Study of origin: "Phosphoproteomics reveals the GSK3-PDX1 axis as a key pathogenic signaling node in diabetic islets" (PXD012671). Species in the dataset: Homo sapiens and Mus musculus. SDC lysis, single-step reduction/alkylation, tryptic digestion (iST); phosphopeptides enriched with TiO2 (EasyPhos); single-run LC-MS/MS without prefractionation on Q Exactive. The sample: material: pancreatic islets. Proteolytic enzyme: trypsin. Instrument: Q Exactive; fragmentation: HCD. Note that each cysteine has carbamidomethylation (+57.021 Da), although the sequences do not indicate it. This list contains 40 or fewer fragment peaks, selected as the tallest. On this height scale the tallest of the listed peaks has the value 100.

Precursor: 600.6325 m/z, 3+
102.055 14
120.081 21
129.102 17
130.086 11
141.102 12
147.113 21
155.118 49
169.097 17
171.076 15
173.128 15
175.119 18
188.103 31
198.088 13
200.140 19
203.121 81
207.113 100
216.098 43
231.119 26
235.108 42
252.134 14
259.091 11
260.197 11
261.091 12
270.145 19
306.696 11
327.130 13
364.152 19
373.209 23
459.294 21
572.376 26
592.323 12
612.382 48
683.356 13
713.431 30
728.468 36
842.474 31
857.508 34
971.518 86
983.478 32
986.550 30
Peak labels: y1 +K (147.113) | y3 +PE (373.209) | y9 (983.478) | y13 2+ (683.356) | b2 +SF (235.108) | b3 +E (364.152) | y1-H2O (129.102) | y1-NH3 (130.086) | a2 (207.113) | int PAT-H2O (252.134) | int PAT (270.145) | immonium E (102.055) | immonium F (120.081)
Leading candidate: SFEAPATIN(+0.98)SASLHPEK
Match confidence: likely
Measured neutral mass: 1798.876 Da